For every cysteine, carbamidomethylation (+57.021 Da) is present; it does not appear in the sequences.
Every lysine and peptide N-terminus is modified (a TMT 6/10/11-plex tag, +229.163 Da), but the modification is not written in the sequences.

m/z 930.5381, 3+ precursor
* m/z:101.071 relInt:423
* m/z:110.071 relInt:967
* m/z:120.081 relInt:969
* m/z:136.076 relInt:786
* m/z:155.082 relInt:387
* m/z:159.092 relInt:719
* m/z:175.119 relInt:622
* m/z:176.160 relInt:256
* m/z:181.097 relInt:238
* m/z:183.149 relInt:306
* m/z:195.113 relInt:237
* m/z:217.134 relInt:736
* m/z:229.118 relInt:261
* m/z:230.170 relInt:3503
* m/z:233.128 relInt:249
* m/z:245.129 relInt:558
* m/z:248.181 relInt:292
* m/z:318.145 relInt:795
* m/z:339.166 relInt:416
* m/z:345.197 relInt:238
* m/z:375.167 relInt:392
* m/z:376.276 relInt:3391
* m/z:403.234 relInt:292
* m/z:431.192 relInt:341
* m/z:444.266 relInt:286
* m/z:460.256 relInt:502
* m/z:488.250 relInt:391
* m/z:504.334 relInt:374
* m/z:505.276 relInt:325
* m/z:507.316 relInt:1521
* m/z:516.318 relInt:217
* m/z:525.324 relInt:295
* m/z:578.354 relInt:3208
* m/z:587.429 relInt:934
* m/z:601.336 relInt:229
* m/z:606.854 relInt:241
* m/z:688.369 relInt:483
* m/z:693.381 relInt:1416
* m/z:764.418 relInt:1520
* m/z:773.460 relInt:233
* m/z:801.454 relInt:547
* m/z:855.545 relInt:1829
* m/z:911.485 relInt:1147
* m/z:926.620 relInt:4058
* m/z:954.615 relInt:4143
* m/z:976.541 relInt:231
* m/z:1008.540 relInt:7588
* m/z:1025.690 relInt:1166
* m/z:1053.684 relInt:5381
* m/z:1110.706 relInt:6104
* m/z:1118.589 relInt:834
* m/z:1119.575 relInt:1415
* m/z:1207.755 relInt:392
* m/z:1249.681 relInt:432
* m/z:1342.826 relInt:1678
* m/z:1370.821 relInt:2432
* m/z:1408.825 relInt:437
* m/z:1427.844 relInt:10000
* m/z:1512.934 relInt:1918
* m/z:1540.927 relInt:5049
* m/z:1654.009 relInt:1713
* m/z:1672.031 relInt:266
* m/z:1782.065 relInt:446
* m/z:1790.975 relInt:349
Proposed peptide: KGPNVVGPYGLLQPFADAMK
Conf.: confident, 99%
Mods: only the fixed ones | Calculated mass: 2788.5918 Da | Bonds covered: 17 of 19 | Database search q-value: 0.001 | Species: Homo sapiens | Neutral mass: 2788.592 Da | Order taken from the database: G2-N4
Annotated peaks:
mz,ion
1427.844,b10+
1008.540,y7+
1110.706,b7+
1053.684,b6+
1540.927,b11+
954.615,b5+
926.620,a5+
230.170,tag ion
376.276,y1+
578.354,y3+
1370.821,b9+
1512.934,a11+
855.545,b4+
1654.009,b12+
1342.826,a9+
507.316,y2+
764.418,y5+
693.381,y4+
1119.575,y8-NH3+
1025.690,a6+
911.485,y6+
120.081,immonium F
587.429,b1+
1118.589,y8-H2O+
318.145,int(GPY)
136.076,immonium Y
217.134,int(PF-CO)
245.129,int(PF)
1782.065,b13+
1249.681,y9+
101.071,immonium Q
1207.755,b8+
375.167,int(GPYG)
155.082,int(GP)
431.192,int(PFAD)

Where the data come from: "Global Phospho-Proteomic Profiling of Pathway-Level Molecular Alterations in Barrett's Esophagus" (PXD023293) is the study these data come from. The biological source of the sample is Homo sapiens. Sample conditions: material: esophageal biopsy; multiplexed: Barrett's esophagus, paired adjacent normal and non-Barrett's control biopsies. Protein cleavage by trypsin. Instrument = Q Exactive HF-X. Peaks come from MaxQuant's processed lists, in which most multiply charged fragments are given as 1+.